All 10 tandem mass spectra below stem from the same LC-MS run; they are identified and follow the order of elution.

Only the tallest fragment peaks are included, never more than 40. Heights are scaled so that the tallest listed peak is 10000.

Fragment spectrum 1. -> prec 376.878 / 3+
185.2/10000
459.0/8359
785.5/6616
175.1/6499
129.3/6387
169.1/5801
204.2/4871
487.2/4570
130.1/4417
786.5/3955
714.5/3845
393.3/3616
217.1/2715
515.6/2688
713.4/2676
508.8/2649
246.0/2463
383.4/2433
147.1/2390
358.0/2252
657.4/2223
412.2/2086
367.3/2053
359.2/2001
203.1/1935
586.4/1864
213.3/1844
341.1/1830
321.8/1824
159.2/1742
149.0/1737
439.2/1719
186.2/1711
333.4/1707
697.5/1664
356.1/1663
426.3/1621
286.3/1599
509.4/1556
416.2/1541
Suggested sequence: VLMAQRPEGK (prob. 99%)
Monoisotopic mass: 1127.6121 Da
Matched intensity: 50%
Bonds covered: 8 of 9
Fragment matches:
185.2/10000 <a2>
459.0/8359 <y8 2+>
785.5/6616 <y7>
175.1/6499 <unknown>
129.3/6387 <y1-H2O>
169.1/5801 <unknown>
204.2/4871 <y2>
487.2/4570 <unknown>
130.1/4417 <unknown>
786.5/3955 <y7 M+1>
714.5/3845 <y6>
393.3/3616 <y7 2+>
217.1/2715 <unknown>
515.6/2688 <y9 2+>
713.4/2676 <unknown>
508.8/2649 <unknown>
246.0/2463 <unknown>
383.4/2433 <unknown>
147.1/2390 <y1>
358.0/2252 <y6 2+>
657.4/2223 <unknown>
412.2/2086 <y4-H2O>
367.3/2053 <unknown>
359.2/2001 <unknown>
203.1/1935 <unknown>
586.4/1864 <y5>
213.3/1844 <b2>
341.1/1830 <unknown>
321.8/1824 <unknown>
159.2/1742 <unknown>
149.0/1737 <unknown>
439.2/1719 <unknown>
186.2/1711 <unknown>
333.4/1707 <y3>
697.5/1664 <unknown>
356.1/1663 <unknown>
426.3/1621 <unknown>
286.3/1599 <unknown>
509.4/1556 <unknown>
416.2/1541 <unknown>

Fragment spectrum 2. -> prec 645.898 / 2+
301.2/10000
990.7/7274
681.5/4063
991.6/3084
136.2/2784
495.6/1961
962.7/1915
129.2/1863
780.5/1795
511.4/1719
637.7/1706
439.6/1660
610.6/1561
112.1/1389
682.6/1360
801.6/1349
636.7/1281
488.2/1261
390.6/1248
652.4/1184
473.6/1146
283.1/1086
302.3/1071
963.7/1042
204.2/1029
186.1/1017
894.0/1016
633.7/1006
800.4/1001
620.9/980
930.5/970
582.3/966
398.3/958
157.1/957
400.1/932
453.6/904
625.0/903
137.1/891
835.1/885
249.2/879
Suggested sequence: RKLPADVPLPGK (prob. 98%)
Monoisotopic mass: 1289.7820 Da
Matched intensity: 56%
Bonds covered: 6 of 11
Fragment matches:
301.2/10000 <y3>
990.7/7274 <b9>
681.5/4063 <b6>
991.6/3084 <b9 M+1>
136.2/2784 <unknown>
495.6/1961 <unknown>
962.7/1915 <a9>
129.2/1863 <a1 or y1-H2O>
780.5/1795 <b7>
511.4/1719 <y5>
637.7/1706 <unknown>
439.6/1660 <b8 2+>
610.6/1561 <y6>
112.1/1389 <unknown>
682.6/1360 <b6 M+1>
801.6/1349 <unknown>
636.7/1281 <unknown>
488.2/1261 <unknown>
390.6/1248 <unknown>
652.4/1184 <unknown>
473.6/1146 <unknown>
283.1/1086 <unknown>
302.3/1071 <unknown>
963.7/1042 <unknown>
204.2/1029 <y2>
186.1/1017 <y2-H2O>
894.0/1016 <unknown>
633.7/1006 <unknown>
800.4/1001 <unknown>
620.9/980 <unknown>
930.5/970 <unknown>
582.3/966 <unknown>
398.3/958 <b3>
157.1/957 <unknown>
400.1/932 <unknown>
453.6/904 <unknown>
625.0/903 <unknown>
137.1/891 <unknown>
835.1/885 <unknown>
249.2/879 <unknown>

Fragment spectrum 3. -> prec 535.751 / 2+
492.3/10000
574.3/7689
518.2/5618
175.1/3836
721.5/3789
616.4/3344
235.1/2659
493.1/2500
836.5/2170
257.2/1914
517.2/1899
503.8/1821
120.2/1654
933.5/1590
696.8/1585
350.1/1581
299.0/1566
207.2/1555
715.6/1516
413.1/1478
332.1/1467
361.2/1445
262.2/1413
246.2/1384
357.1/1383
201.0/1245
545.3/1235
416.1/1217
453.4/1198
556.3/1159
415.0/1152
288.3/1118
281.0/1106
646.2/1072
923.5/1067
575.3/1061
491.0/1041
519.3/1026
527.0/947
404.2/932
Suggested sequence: M[+15.9949]SDFGTQLR (prob. 99%)
Monoisotopic mass: 1069.4862 Da
Matched intensity: 44%
Bonds covered: 8 of 8
Fragment matches:
492.3/10000 <unknown>
574.3/7689 <y5>
518.2/5618 <unknown>
175.1/3836 <y1>
721.5/3789 <y6>
616.4/3344 <unknown>
235.1/2659 <b2>
493.1/2500 <unknown>
836.5/2170 <y7>
257.2/1914 <unknown>
517.2/1899 <y4>
503.8/1821 <unknown>
120.2/1654 <immonium F>
933.5/1590 <unknown>
696.8/1585 <unknown>
350.1/1581 <b3>
299.0/1566 <unknown>
207.2/1555 <a2>
715.6/1516 <unknown>
413.1/1478 <unknown>
332.1/1467 <b3-H2O>
361.2/1445 <y6 2+>
262.2/1413 <unknown>
246.2/1384 <unknown>
357.1/1383 <unknown>
201.0/1245 <unknown>
545.3/1235 <unknown>
416.1/1217 <y3>
453.4/1198 <unknown>
556.3/1159 <y5-H2O>
415.0/1152 <unknown>
288.3/1118 <y2>
281.0/1106 <unknown>
646.2/1072 <unknown>
923.5/1067 <y8>
575.3/1061 <y5 M+1>
491.0/1041 <unknown>
519.3/1026 <unknown>
527.0/947 <parent-H2O 2+>
404.2/932 <unknown>

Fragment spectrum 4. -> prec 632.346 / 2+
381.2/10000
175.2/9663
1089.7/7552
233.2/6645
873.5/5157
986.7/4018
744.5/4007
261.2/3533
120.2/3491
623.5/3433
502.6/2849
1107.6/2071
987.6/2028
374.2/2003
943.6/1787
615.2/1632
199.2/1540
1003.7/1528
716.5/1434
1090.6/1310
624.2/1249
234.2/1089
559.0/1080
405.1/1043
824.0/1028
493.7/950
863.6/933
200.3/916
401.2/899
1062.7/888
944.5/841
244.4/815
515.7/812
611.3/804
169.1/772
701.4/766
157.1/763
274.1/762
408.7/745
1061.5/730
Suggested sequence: FILEGRFPER (prob. 99%)
Monoisotopic mass: 1262.6772 Da
Matched intensity: 62%
Bonds covered: 7 of 9
Fragment matches:
381.2/10000 <y6 2+>
175.2/9663 <y1>
1089.7/7552 <b9>
233.2/6645 <a2>
873.5/5157 <unknown>
986.7/4018 <unknown>
744.5/4007 <unknown>
261.2/3533 <b2>
120.2/3491 <unknown>
623.5/3433 <parent-H2O 2+>
502.6/2849 <y8 2+>
1107.6/2071 <unknown>
987.6/2028 <unknown>
374.2/2003 <b3>
943.6/1787 <b8-NH3>
615.2/1632 <unknown>
199.2/1540 <unknown>
1003.7/1528 <y8>
716.5/1434 <b6>
1090.6/1310 <b9 M+1>
624.2/1249 <parent-NH3 2+>
234.2/1089 <unknown>
559.0/1080 <y9 2+>
405.1/1043 <unknown>
824.0/1028 <unknown>
493.7/950 <unknown>
863.6/933 <b7>
200.3/916 <unknown>
401.2/899 <y3>
1062.7/888 <unknown>
944.5/841 <b8-NH3 M+1>
244.4/815 <unknown>
515.7/812 <unknown>
611.3/804 <unknown>
169.1/772 <unknown>
701.4/766 <unknown>
157.1/763 <y1-H2O>
274.1/762 <unknown>
408.7/745 <unknown>
1061.5/730 <a9>

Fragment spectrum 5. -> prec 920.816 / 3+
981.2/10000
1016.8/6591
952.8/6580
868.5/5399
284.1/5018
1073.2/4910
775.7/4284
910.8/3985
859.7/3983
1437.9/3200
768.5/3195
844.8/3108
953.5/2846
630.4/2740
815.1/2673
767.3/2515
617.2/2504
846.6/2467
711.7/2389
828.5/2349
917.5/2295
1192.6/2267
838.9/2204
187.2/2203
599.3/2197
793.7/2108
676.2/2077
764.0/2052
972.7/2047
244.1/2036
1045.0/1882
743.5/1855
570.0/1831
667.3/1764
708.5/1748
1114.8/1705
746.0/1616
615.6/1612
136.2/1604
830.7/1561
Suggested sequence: STLVNTLAGPGQALPQETGGIREHDAK (prob. 90%)
Monoisotopic mass: 2759.4202 Da
Matched intensity: 41%
Bonds covered: 7 of 26
Fragment matches:
981.2/10000 <y19 2+>
1016.8/6591 <y20 2+>
952.8/6580 <y18 2+>
868.5/5399 <y7>
284.1/5018 <b3-H2O>
1073.2/4910 <y21 2+>
775.7/4284 <unknown>
910.8/3985 <unknown>
859.7/3983 <unknown>
1437.9/3200 <y13>
768.5/3195 <unknown>
844.8/3108 <unknown>
953.5/2846 <unknown>
630.4/2740 <unknown>
815.1/2673 <unknown>
767.3/2515 <unknown>
617.2/2504 <unknown>
846.6/2467 <unknown>
711.7/2389 <unknown>
828.5/2349 <unknown>
917.5/2295 <unknown>
1192.6/2267 <b13-H2O>
838.9/2204 <unknown>
187.2/2203 <unknown>
599.3/2197 <y5>
793.7/2108 <unknown>
676.2/2077 <unknown>
764.0/2052 <unknown>
972.7/2047 <unknown>
244.1/2036 <unknown>
1045.0/1882 <unknown>
743.5/1855 <unknown>
570.0/1831 <unknown>
667.3/1764 <unknown>
708.5/1748 <unknown>
1114.8/1705 <y22-H2O 2+>
746.0/1616 <unknown>
615.6/1612 <unknown>
136.2/1604 <unknown>
830.7/1561 <b17-H2O 2+>

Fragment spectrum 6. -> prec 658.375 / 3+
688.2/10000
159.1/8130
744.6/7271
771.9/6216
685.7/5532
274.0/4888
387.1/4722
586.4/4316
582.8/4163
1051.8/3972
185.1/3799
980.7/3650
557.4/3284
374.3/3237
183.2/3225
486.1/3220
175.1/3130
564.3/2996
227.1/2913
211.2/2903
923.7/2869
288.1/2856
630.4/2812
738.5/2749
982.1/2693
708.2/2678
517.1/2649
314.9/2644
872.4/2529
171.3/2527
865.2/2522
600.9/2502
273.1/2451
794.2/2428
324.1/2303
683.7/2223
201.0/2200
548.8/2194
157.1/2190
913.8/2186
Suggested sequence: ASDLVLPILAGPEHAVAATK (prob. 99%)
Monoisotopic mass: 1972.0993 Da
Matched intensity: 39%
Bonds covered: 9 of 19
Fragment matches:
688.2/10000 <y14 2+>
159.1/8130 <b2>
744.6/7271 <y15 2+>
771.9/6216 <unknown>
685.7/5532 <unknown>
274.0/4888 <b3>
387.1/4722 <b4>
586.4/4316 <unknown>
582.8/4163 <y12 2+>
1051.8/3972 <y11>
185.1/3799 <unknown>
980.7/3650 <y10>
557.4/3284 <unknown>
374.3/3237 <unknown>
183.2/3225 <unknown>
486.1/3220 <unknown>
175.1/3130 <unknown>
564.3/2996 <unknown>
227.1/2913 <unknown>
211.2/2903 <unknown>
923.7/2869 <y9>
288.1/2856 <unknown>
630.4/2812 <unknown>
738.5/2749 <unknown>
982.1/2693 <unknown>
708.2/2678 <unknown>
517.1/2649 <b11-H2O 2+>
314.9/2644 <unknown>
872.4/2529 <unknown>
171.3/2527 <unknown>
865.2/2522 <unknown>
600.9/2502 <unknown>
273.1/2451 <unknown>
794.2/2428 <y16 2+>
324.1/2303 <unknown>
683.7/2223 <unknown>
201.0/2200 <unknown>
548.8/2194 <unknown>
157.1/2190 <unknown>
913.8/2186 <unknown>

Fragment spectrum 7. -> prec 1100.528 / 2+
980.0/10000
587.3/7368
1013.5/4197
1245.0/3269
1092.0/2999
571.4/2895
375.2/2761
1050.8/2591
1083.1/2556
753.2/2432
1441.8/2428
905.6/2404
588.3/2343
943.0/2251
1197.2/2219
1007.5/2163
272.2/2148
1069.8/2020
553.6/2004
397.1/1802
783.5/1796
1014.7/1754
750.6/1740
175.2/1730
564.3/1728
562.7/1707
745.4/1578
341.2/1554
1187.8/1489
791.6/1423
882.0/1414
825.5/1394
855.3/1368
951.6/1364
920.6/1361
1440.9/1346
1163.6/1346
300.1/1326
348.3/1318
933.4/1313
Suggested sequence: WIGTGGTSPFGAYGYNPEGIR (prob. 90%)
Monoisotopic mass: 2199.0385 Da
Matched intensity: 15%
Bonds covered: 6 of 20
Fragment matches:
980.0/10000 <unknown>
587.3/7368 <unknown>
1013.5/4197 <unknown>
1245.0/3269 <unknown>
1092.0/2999 <unknown>
571.4/2895 <y5>
375.2/2761 <unknown>
1050.8/2591 <unknown>
1083.1/2556 <unknown>
753.2/2432 <unknown>
1441.8/2428 <unknown>
905.6/2404 <y8>
588.3/2343 <unknown>
943.0/2251 <unknown>
1197.2/2219 <unknown>
1007.5/2163 <y20 2+>
272.2/2148 <a2>
1069.8/2020 <unknown>
553.6/2004 <unknown>
397.1/1802 <unknown>
783.5/1796 <unknown>
1014.7/1754 <unknown>
750.6/1740 <unknown>
175.2/1730 <y1>
564.3/1728 <unknown>
562.7/1707 <unknown>
745.4/1578 <unknown>
341.2/1554 <unknown>
1187.8/1489 <unknown>
791.6/1423 <unknown>
882.0/1414 <unknown>
825.5/1394 <unknown>
855.3/1368 <unknown>
951.6/1364 <unknown>
920.6/1361 <unknown>
1440.9/1346 <y13>
1163.6/1346 <unknown>
300.1/1326 <b2>
348.3/1318 <unknown>
933.4/1313 <unknown>

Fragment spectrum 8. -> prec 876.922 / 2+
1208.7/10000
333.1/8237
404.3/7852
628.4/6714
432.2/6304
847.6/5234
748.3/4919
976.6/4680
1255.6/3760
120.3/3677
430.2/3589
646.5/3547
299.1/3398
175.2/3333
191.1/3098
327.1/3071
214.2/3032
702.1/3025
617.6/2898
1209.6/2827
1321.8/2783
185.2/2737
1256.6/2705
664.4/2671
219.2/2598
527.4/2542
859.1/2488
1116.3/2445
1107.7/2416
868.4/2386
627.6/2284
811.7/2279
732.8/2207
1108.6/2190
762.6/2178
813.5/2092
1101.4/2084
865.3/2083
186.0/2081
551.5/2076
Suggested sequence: SMNVITMEVMAELER (prob. 99%)
Monoisotopic mass: 1751.8256 Da
Matched intensity: 57%
Bonds covered: 10 of 14
Fragment matches:
1208.7/10000 <y10>
333.1/8237 <b3>
404.3/7852 <a4>
628.4/6714 <b6-H2O>
432.2/6304 <b4>
847.6/5234 <y7>
748.3/4919 <y6>
976.6/4680 <y8>
1255.6/3760 <unknown>
120.3/3677 <unknown>
430.2/3589 <unknown>
646.5/3547 <b6>
299.1/3398 <unknown>
175.2/3333 <y1>
191.1/3098 <a2>
327.1/3071 <unknown>
214.2/3032 <unknown>
702.1/3025 <unknown>
617.6/2898 <y5>
1209.6/2827 <y10 M+1>
1321.8/2783 <y11>
185.2/2737 <unknown>
1256.6/2705 <unknown>
664.4/2671 <unknown>
219.2/2598 <b2>
527.4/2542 <b5-H2O>
859.1/2488 <unknown>
1116.3/2445 <unknown>
1107.7/2416 <y9>
868.4/2386 <unknown>
627.6/2284 <unknown>
811.7/2279 <unknown>
732.8/2207 <unknown>
1108.6/2190 <unknown>
762.6/2178 <unknown>
813.5/2092 <unknown>
1101.4/2084 <unknown>
865.3/2083 <unknown>
186.0/2081 <unknown>
551.5/2076 <unknown>

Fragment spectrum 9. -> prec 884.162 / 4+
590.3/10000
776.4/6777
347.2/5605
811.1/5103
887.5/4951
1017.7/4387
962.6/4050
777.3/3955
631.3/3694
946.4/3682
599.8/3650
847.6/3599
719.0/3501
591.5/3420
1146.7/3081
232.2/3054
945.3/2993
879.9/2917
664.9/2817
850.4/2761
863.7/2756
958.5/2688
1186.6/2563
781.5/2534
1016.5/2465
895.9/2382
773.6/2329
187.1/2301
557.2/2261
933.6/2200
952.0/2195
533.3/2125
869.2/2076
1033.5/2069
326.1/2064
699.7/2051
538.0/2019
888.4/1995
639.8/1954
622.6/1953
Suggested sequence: GESVTEREQFNLDDLGLEVGQALADAGEGADDRG (prob. 99%)
Monoisotopic mass: 3532.6190 Da
Matched intensity: 52%
Bonds covered: 14 of 33
Fragment matches:
590.3/10000 <y6>
776.4/6777 <y8>
347.2/5605 <y3>
811.1/5103 <b14 2+>
887.5/4951 <unknown>
1017.7/4387 <unknown>
962.6/4050 <y10>
777.3/3955 <y8 M+1>
631.3/3694 <unknown>
946.4/3682 <unknown>
599.8/3650 <unknown>
847.6/3599 <y9>
719.0/3501 <unknown>
591.5/3420 <unknown>
1146.7/3081 <y12>
232.2/3054 <y2>
945.3/2993 <y10-NH3>
879.9/2917 <parent-H2O 4+>
664.9/2817 <unknown>
850.4/2761 <unknown>
863.7/2756 <y18-H2O 2+>
958.5/2688 <unknown>
1186.6/2563 <unknown>
781.5/2534 <unknown>
1016.5/2465 <b9>
895.9/2382 <b16 2+>
773.6/2329 <unknown>
187.1/2301 <b2>
557.2/2261 <unknown>
933.6/2200 <unknown>
952.0/2195 <unknown>
533.3/2125 <y5>
869.2/2076 <unknown>
1033.5/2069 <y11>
326.1/2064 <unknown>
699.7/2051 <unknown>
538.0/2019 <unknown>
888.4/1995 <unknown>
639.8/1954 <b11 2+>
622.6/1953 <unknown>

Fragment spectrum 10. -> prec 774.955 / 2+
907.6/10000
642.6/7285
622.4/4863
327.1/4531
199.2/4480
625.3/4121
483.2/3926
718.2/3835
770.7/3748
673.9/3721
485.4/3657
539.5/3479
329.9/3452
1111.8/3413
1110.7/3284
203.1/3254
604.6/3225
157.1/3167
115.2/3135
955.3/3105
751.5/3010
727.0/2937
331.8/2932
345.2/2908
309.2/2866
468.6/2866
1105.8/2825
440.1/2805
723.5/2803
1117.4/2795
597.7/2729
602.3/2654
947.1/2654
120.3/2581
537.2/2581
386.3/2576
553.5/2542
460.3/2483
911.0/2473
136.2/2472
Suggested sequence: LAEAGPVLGVPTQLLA (prob. 90%)
Monoisotopic mass: 1547.8923 Da
Matched intensity: 26%
Bonds covered: 5 of 15
Fragment matches:
907.6/10000 <b10>
642.6/7285 <y6>
622.4/4863 <unknown>
327.1/4531 <unknown>
199.2/4480 <unknown>
625.3/4121 <unknown>
483.2/3926 <unknown>
718.2/3835 <unknown>
770.7/3748 <unknown>
673.9/3721 <unknown>
485.4/3657 <unknown>
539.5/3479 <b6>
329.9/3452 <unknown>
1111.8/3413 <unknown>
1110.7/3284 <unknown>
203.1/3254 <y2>
604.6/3225 <unknown>
157.1/3167 <a2>
115.2/3135 <unknown>
955.3/3105 <unknown>
751.5/3010 <b8>
727.0/2937 <unknown>
331.8/2932 <unknown>
345.2/2908 <unknown>
309.2/2866 <unknown>
468.6/2866 <unknown>
1105.8/2825 <b12>
440.1/2805 <unknown>
723.5/2803 <y7-H2O or a8>
1117.4/2795 <unknown>
597.7/2729 <unknown>
602.3/2654 <unknown>
947.1/2654 <unknown>
120.3/2581 <unknown>
537.2/2581 <unknown>
386.3/2576 <unknown>
553.5/2542 <unknown>
460.3/2483 <unknown>
911.0/2473 <unknown>
136.2/2472 <unknown>

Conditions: The sample originates from Methylorubrum extorquens PA1. Experimental condition: strain: PA1; material: bacterial cells. Protease: trypsin. For these measurements the instrument was Orbitrap Fusion and fragmentation was done by HCD. Expect fragment mass errors of up to 0.5 m/z.